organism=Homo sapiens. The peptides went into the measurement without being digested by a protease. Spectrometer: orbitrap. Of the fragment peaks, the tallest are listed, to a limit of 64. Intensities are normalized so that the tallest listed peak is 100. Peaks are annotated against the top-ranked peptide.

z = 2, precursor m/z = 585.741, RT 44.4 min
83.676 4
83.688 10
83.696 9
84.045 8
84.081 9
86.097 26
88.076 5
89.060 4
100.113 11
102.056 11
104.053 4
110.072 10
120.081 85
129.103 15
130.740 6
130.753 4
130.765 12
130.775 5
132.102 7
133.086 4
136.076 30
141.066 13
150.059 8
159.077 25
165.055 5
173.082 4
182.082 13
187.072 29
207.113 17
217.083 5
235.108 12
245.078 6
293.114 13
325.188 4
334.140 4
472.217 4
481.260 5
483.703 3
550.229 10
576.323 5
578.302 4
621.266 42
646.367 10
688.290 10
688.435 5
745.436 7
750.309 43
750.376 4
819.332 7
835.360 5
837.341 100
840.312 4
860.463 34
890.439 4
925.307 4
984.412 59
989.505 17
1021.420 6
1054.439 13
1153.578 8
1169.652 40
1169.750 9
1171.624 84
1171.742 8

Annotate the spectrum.
y1 +M (150.059), y4 +RED (550.229), y5 +A (621.266), y6 +E (750.309), y7 +S (837.341), y8 +F (984.412), b2 +GE (187.072), b3 +F (334.140), b9 (1021.420), y7-H2O (819.332), y8-H2O²⁺ (483.703), a2 (159.077), internal FS-CO (207.113), internal SE (217.083), internal FS (235.108), internal ED (245.078), internal ARED (472.217), imm(E-H2O) (84.045), imm(E) (102.056), imm(M) (104.053), imm(F) (120.081)

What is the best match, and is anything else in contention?
GEFSEAREDM (very strong)
Further peaks fit a co-eluting peptide: FRKVDVDEY, 2+, precursor 585.79. Ions: y1 (182.082), b5 (646.367), b6 (745.436), b7 (860.463), b8 (989.505)